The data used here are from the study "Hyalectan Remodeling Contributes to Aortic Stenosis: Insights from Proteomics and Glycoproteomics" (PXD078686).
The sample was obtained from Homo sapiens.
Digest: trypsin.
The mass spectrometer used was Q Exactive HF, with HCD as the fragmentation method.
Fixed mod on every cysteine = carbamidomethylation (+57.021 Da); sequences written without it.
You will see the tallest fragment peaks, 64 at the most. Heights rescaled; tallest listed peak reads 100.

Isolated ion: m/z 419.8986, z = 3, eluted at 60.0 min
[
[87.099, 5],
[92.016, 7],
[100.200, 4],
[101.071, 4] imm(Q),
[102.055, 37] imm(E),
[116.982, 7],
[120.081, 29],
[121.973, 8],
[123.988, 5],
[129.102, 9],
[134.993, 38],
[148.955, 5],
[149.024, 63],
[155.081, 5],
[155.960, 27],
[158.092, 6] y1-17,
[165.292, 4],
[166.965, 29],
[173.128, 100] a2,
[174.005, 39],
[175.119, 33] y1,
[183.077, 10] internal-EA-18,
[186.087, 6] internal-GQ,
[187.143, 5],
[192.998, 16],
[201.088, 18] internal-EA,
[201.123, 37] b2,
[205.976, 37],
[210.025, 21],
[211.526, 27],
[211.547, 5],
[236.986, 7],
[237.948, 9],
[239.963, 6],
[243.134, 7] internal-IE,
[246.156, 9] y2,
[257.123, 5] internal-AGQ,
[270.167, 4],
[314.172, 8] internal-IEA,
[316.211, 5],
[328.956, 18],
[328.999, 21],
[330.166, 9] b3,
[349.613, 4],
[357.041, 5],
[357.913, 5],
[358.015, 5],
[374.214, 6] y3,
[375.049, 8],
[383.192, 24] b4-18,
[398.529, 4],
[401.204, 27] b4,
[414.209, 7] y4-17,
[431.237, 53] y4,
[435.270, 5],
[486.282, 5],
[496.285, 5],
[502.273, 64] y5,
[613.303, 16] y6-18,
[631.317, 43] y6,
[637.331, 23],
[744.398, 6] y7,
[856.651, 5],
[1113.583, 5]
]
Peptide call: SIEALLEAGQAR
P(correct): 99%
Lower-ranked matches: -
Modifications: none; Monoisotopic mass: 1256.6725 Da; Share of listed intensity explained: 49%; Protein: Ribosome-binding protein 1 (RRBP1, Q9P2E9); Observed mass: 1256.674 Da; Residues the ladder does not order: S1-I2